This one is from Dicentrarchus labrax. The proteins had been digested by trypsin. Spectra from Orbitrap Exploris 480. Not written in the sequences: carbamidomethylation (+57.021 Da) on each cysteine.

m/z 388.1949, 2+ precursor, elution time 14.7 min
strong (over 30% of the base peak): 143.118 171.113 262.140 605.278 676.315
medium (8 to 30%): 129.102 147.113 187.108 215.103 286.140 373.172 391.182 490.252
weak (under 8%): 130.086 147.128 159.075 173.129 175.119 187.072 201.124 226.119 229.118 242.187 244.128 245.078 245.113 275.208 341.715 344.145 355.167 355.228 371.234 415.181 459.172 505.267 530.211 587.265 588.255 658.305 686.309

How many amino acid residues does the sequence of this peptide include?
7 amino acid residues.

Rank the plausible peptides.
{"VADVEDK": 0.99}

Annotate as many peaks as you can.
ion	m/z
y1-H2O	129.102
y1-NH3	130.086
a2	143.118
y1	147.113
internal AD-CO	159.075
b2	171.113
internal AD	187.072
internal DV-CO	187.108
internal VE-CO	201.124
internal DV	215.103
internal VE	229.118
y2-H2O	244.128
internal ED	245.078
y2-NH3	245.113
y2	262.140
b3	286.140
internal DVE	344.145
y3-H2O	373.172
y3	391.182
internal ADVE	415.181
internal DVED	459.172
y4	490.252
y5-H2O	587.265
y5-NH3	588.255
y5	605.278
y6-H2O	658.305
y6	676.315

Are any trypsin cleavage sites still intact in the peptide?
Count: 0.

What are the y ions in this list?
y1, y2, y3, y4, y5 and y6.

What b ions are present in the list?
b2 and b3.

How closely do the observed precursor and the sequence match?
Computed m/z 388.1953, giving -0.9 ppm error.